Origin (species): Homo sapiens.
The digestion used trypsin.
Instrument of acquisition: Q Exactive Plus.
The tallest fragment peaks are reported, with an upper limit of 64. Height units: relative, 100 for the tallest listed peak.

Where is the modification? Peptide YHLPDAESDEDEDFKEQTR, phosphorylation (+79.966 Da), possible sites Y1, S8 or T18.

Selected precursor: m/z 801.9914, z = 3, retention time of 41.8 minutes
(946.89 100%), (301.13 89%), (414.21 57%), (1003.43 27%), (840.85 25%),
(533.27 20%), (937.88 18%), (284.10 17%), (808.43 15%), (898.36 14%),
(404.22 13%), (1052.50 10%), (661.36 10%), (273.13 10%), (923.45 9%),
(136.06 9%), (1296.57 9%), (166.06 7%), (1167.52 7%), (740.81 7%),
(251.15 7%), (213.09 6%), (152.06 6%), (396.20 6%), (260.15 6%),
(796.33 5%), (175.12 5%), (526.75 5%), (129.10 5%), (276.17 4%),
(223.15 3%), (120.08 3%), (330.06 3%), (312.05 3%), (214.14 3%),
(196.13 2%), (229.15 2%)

The modification is placed on S8, which gives YHLPDAES[Phospho]DEDEDFKEQTR. What is seen for b2 at 301.13 and b3 at 414.21 fits S8 and does not fit Y1. Fits S8, not T18: y3 at 404.22, y4 at 533.27 and y6 at 808.43.

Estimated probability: 99%
Peak assignments: 120.08 immonium F; 175.12 y1; 213.09 int PD; 223.15 int HL-28; 251.15 int HL; 273.13 a2; 276.17 y2; 301.13 b2; 396.20 b3-18; 404.22 y3; 414.21 b3; 526.75 y8(2+); 533.27 y4; 661.36 y5; 740.81 y12-98(2+); 808.43 y6; 840.85 y14-98(2+); 898.36 y15-98(2+); 923.45 y7; 946.89 y16-98(2+); 1003.43 y17-98(2+); 1052.50 y8; 1167.52 y9; 1296.57 y10